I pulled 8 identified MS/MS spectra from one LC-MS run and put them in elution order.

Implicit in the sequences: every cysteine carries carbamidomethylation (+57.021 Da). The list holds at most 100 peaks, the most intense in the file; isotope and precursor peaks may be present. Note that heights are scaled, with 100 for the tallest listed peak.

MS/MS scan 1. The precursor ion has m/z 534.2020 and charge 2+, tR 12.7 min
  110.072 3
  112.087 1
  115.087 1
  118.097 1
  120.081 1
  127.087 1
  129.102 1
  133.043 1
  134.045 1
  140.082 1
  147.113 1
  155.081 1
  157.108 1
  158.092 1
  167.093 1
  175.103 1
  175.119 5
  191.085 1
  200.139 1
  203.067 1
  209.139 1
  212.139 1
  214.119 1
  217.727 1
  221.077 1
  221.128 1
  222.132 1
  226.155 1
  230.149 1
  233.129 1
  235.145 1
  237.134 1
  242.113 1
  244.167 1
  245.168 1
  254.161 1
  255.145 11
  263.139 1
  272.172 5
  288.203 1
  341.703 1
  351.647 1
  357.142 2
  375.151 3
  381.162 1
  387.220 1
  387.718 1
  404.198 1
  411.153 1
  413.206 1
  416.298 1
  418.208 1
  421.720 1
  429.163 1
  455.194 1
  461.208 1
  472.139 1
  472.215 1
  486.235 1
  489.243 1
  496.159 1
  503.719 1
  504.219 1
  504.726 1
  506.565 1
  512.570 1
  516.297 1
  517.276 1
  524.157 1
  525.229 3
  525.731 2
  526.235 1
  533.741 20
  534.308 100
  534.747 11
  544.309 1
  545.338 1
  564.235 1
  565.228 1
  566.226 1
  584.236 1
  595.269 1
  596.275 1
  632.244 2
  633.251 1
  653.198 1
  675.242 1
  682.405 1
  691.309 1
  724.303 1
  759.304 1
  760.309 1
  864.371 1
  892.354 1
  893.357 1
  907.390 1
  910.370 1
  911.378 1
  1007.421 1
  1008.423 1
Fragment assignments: 134.045 (y1); 221.077 (y2); 375.151 (y4); 203.067 (y2-H2O); 357.142 (y4-H2O); 429.163 (b4-NH3); 675.242 (b6-H2O); 133.043 (immonium C(cam))
Plausible peptides:
1. QSETCSPGSD (fairly confident, 90%)

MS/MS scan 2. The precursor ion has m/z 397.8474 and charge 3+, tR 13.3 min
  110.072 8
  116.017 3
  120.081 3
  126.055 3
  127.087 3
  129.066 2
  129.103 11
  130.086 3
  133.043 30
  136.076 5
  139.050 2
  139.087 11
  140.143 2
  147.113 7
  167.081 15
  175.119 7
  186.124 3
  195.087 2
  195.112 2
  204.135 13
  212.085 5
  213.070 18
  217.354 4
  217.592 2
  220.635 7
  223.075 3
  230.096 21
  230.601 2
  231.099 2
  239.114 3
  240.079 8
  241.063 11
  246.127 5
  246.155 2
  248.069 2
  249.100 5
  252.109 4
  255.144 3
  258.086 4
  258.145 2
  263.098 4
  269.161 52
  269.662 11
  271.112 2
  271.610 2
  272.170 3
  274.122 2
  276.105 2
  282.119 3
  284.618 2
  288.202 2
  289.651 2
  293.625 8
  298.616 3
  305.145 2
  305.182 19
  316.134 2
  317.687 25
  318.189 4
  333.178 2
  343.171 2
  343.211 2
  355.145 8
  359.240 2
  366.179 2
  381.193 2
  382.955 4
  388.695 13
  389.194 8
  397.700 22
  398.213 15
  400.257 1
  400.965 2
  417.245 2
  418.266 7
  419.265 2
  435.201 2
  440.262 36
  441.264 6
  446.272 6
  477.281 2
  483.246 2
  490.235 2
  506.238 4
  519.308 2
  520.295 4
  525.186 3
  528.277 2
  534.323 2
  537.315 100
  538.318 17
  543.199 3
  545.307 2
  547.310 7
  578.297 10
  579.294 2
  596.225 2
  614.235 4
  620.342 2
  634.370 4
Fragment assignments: 147.113 (y1); 204.135 (y2); 305.182 (y3); 418.266 (y4); 578.297 (y5); 289.651 (y5(2+)); 282.119 (b3); 543.199 (b5); 614.235 (b6); 129.103 (y1-H2O); 130.086 (y1-NH3); 186.124 (y2-H2O); 400.257 (y4-H2O); 525.186 (b5-H2O); 263.098 (b5-H2O(2+)); 596.225 (b6-H2O); 298.616 (b6-H2O(2+)); 110.072 (immonium H); 133.043 (immonium C(cam)); 419.265 (y4 13C)
Plausible peptides:
1. SGHCTACLTGK (fairly confident, 90%)

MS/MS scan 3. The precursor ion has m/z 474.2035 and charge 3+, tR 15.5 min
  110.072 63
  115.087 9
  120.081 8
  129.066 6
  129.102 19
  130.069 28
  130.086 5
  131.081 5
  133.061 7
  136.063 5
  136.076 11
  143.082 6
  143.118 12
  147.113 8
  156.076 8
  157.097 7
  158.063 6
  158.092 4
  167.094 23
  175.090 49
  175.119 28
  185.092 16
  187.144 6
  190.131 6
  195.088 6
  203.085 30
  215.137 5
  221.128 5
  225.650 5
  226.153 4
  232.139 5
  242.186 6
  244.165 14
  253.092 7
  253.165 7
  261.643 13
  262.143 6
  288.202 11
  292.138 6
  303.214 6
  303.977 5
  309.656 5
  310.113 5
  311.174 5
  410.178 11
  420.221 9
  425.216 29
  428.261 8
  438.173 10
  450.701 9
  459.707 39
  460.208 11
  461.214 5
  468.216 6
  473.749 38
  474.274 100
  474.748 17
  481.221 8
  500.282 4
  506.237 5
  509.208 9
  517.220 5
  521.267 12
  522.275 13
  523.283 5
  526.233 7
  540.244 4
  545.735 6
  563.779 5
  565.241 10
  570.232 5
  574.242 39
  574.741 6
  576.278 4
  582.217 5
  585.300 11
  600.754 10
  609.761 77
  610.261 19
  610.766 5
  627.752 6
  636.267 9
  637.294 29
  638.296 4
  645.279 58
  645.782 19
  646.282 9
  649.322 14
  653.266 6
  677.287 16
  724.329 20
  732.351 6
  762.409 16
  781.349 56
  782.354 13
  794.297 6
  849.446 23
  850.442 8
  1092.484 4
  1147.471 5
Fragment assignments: 175.119 (y1); 425.216 (y3); 540.244 (y4); 637.294 (y5); 724.329 (y6); 781.349 (y7); 459.707 (y8(2+)); 517.220 (y9(2+)); 545.735 (y10(2+)); 1147.471 (y11); 574.242 (y11(2+)); 609.761 (y12(2+)); 645.279 (y13(2+)); 203.085 (b2); 158.092 (y1-NH3); 450.701 (y8-H2O(2+)); 565.241 (y11-H2O(2+)); 600.754 (y12-H2O(2+)); 636.267 (y13-H2O(2+)); 175.090 (a2); 115.087 (AA-CO internal); 129.066 (AG internal); 143.082 (AA internal); 157.097 (SP-CO internal); 167.094 (HG-CO internal); 185.092 (SP internal); 195.088 (HG internal); 253.092 (DH internal); 310.113 (GDH internal); 110.072 (immonium H); 136.076 (immonium Y); 460.208 (y8(2+) 13C); 574.741 (y11(2+) 13C); 610.261 (y12(2+) 13C); 610.766 (y12(2+) 13C2); 638.296 (y5 13C); 645.782 (y13(2+) 13C); 646.282 (y13(2+) 13C2); 782.354 (y7 13C)
Plausible peptides:
1. MAAGGDHGSPDSYR (confident, 99%)

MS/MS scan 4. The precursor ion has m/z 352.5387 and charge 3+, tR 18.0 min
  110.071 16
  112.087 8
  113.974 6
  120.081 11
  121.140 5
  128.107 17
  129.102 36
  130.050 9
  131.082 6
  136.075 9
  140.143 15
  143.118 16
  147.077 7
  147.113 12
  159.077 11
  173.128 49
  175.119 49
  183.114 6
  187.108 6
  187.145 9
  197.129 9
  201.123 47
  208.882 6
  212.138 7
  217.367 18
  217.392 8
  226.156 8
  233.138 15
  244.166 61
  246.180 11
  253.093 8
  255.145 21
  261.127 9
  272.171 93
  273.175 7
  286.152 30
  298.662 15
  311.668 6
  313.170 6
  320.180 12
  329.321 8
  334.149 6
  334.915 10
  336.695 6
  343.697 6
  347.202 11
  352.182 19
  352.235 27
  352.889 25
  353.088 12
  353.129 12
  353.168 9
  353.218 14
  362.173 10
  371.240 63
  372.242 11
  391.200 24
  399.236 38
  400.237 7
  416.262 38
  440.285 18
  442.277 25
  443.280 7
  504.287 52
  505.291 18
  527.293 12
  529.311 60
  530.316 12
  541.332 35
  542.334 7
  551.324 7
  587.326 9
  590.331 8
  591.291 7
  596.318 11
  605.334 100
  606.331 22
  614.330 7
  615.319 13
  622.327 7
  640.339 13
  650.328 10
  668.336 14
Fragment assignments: 175.119 (y1); 272.171 (y2); 371.240 (y3); 442.277 (y4); 529.311 (y5); 286.152 (b2); 399.236 (b3); 527.293 (b4); 614.330 (b5); 255.145 (y2-NH3); 640.339 (y6-NH3); 320.180 (y6-H2O(2+)); 596.318 (b5-H2O); 298.662 (b5-H2O(2+)); 668.336 (b6-NH3); 112.087 (immonium R-NH3); 273.175 (y2 13C); 372.242 (y3 13C); 400.237 (b3 13C); 443.280 (y4 13C); 530.316 (y5 13C)
Plausible peptides:
1. RELQSAVPR (confident, 99%)

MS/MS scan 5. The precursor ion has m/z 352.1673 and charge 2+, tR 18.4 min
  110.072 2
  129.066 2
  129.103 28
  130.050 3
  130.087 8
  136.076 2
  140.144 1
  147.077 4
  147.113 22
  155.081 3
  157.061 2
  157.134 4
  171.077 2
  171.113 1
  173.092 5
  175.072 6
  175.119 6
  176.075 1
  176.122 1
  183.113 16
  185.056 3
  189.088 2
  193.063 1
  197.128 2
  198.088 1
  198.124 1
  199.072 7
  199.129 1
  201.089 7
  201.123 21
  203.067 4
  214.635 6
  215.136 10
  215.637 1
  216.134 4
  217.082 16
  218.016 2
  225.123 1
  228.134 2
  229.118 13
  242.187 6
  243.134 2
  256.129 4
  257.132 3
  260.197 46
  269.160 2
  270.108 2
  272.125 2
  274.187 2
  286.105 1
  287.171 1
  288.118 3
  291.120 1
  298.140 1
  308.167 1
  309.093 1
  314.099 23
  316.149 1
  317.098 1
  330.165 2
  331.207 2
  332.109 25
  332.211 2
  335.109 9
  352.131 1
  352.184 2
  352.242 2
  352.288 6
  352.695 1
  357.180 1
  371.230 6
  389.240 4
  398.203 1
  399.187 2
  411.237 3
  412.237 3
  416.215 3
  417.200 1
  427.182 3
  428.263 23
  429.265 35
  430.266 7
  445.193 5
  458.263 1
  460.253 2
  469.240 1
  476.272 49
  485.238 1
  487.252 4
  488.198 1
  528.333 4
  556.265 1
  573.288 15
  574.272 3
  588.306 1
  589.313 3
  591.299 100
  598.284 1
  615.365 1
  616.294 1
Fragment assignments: 147.113 (y1); 416.215 (y4); 487.252 (y5); 217.082 (b2); 288.118 (b3); 129.103 (y1-H2O); 130.087 (y1-NH3); 398.203 (y4-H2O); 399.187 (y4-NH3); 469.240 (y5-H2O); 199.072 (b2-H2O); 270.108 (b3-H2O); 189.088 (a2)
Plausible peptides:
1. ESAGDPK (fairly confident, 90%)

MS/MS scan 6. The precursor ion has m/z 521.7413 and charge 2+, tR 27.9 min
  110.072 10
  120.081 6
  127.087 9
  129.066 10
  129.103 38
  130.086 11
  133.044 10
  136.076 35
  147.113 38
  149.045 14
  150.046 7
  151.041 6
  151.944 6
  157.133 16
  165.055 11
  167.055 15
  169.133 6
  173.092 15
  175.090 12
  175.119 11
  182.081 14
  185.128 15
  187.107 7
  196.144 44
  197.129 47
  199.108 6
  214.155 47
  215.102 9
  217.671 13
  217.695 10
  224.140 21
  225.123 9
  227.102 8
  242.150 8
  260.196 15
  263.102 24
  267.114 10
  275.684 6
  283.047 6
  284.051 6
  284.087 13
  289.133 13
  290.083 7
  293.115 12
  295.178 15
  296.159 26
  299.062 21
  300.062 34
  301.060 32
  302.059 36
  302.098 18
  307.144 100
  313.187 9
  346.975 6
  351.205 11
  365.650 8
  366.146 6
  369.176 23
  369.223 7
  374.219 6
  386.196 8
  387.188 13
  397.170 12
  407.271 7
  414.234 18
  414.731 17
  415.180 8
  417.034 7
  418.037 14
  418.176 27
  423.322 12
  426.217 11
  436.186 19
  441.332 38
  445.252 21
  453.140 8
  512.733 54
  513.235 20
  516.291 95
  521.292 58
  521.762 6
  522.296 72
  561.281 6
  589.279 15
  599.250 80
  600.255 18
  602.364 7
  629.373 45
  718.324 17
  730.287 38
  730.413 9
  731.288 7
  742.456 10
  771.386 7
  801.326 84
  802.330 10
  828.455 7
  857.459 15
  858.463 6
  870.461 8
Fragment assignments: 147.113 (y1); 307.144 (y2); 436.186 (y3); 599.250 (y4); 730.287 (y5); 365.650 (y5(2+)); 801.326 (y6); 242.150 (b2); 313.187 (b3); 129.103 (y1-H2O); 130.086 (y1-NH3); 289.133 (y2-H2O); 418.176 (y3-H2O); 224.140 (b2-H2O); 225.123 (b2-NH3); 295.178 (b3-H2O); 296.159 (b3-NH3); 426.217 (b4-H2O); 589.279 (b5-H2O); 718.324 (b6-H2O); 214.155 (a2); 512.733 (precursor-H2O(2+)); 366.146 (AMY internal); 453.140 (YEC internal); 133.044 (immonium C(cam)); 136.076 (immonium Y); 513.235 (precursor-H2O(2+) 13C); 600.255 (y4 13C); 731.288 (y5 13C); 802.330 (y6 13C)
Plausible peptides:
1. QLAMYECK (confident, 99%)

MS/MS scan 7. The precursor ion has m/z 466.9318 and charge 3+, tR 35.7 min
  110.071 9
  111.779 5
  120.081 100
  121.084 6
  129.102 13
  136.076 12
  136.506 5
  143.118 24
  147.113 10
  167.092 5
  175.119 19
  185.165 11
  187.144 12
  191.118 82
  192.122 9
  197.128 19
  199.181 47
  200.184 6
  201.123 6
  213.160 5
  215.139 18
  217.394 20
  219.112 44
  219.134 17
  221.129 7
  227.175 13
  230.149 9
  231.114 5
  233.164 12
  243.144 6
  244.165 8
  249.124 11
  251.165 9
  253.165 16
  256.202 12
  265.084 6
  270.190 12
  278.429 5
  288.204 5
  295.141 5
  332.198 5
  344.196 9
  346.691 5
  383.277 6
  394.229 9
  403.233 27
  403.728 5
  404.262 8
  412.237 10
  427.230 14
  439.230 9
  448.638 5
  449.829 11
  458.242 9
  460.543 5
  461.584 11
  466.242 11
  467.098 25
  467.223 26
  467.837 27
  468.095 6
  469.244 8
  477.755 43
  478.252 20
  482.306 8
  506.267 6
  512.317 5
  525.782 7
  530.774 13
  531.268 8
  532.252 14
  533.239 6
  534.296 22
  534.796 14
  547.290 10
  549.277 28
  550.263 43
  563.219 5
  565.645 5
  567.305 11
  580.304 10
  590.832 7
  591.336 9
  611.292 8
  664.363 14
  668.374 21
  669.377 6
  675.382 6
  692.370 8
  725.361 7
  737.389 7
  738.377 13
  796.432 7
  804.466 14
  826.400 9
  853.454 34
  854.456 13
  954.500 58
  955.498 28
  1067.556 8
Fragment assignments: 147.113 (y1); 404.262 (y3); 668.374 (y5); 796.432 (y6); 853.454 (y7); 427.230 (y7(2+)); 954.500 (y8); 477.755 (y8(2+)); 534.296 (y9(2+)); 394.229 (y10(3+)); 219.112 (b2); 332.198 (b3); 129.102 (y1-H2O); 469.244 (y8-NH3(2+)); 525.782 (y9-NH3(2+)); 191.118 (a2); 120.081 (immonium F); 136.076 (immonium Y); 121.084 (immonium F 13C); 192.122 (a2 13C); 534.796 (y9(2+) 13C); 669.377 (y5 13C); 854.456 (y7 13C); 955.498 (y8 13C)
Plausible peptides:
1. AFIITGQTYTRK (confident, 99%)

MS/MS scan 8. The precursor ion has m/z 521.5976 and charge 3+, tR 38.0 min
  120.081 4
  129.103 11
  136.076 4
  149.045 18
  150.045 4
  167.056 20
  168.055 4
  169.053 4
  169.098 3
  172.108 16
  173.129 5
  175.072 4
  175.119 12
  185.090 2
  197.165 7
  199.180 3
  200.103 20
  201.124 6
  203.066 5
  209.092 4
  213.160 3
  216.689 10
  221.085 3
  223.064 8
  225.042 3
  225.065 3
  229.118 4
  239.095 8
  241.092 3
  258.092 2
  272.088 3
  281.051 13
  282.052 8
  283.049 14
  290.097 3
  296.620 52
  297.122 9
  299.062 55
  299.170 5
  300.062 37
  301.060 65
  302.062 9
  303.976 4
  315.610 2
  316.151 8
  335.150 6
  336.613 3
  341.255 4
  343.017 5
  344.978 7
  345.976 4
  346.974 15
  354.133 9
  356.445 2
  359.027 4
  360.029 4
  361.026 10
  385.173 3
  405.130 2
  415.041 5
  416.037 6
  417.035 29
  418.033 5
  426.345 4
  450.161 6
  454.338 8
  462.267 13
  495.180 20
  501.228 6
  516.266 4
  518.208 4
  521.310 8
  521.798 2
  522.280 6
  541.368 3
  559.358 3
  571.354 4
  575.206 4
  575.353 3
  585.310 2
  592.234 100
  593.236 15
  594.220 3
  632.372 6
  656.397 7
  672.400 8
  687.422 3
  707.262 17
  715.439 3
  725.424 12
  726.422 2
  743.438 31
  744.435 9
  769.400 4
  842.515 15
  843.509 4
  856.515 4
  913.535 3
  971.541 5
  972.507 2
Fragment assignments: 175.119 (y1); 335.150 (y2); 495.180 (y3); 592.234 (y4); 296.620 (y4(2+)); 707.262 (y5); 354.133 (y5(2+)); 341.255 (b3); 454.338 (b4); 541.368 (b5); 656.397 (b6); 743.438 (b7); 856.515 (b8); 971.541 (b9); 575.206 (y4-NH3); 725.424 (b7-H2O); 426.345 (a4); 715.439 (a7); 272.088 (SDS-H2O internal); 290.097 (SDS internal); 316.151 (ISD internal); 297.122 (y4(2+) 13C); 593.236 (y4 13C); 726.422 (b7-H2O 13C); 744.435 (b7 13C)
Plausible peptides:
1. KVLISDSLDPCCR (confident, 99%)

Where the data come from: Organism: Homo sapiens. Proteins were cut into peptides with trypsin. Instrument used: Q Exactive. Fragmentation used: HCD.